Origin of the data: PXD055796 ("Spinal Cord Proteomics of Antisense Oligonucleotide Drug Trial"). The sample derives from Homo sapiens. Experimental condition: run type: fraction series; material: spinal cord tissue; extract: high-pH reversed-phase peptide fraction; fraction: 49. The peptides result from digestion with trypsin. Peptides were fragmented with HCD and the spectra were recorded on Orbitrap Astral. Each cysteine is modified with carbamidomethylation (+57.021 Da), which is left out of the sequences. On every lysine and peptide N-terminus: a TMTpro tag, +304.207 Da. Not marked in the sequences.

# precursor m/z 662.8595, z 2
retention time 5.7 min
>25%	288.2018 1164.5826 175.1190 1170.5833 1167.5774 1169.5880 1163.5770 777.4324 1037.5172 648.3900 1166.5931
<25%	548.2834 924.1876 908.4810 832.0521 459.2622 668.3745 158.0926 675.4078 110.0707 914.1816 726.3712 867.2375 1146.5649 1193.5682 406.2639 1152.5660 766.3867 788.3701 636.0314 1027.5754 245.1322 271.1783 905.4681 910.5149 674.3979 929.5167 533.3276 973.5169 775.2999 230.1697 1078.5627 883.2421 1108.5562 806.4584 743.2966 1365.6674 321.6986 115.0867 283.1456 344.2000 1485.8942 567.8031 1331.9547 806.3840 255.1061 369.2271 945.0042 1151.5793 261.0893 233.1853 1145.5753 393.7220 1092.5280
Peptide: TLEEMELR (prob. 99%)
PTMs: only the fixed ones | Formula: C50[13C]7H98N12[15N]2O19S | Calculated monoisotopic mass: 1323.7029 Da | Precursor mass error: +1.2 ppm | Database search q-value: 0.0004 | Neutral mass: 1323.704 Da
Fragment annotation: 175.12 y1 +R | 288.20 y2 +L | 548.28 y4 +ME | 806.38 y6 +EE | 406.26 b1 +T | 648.39 b3 +LE | 777.43 b4 +E | 908.48 b5 +M | 1037.52 b6 +E | 158.09 y1-17 | 271.18 y2-17 | 788.37 y6-18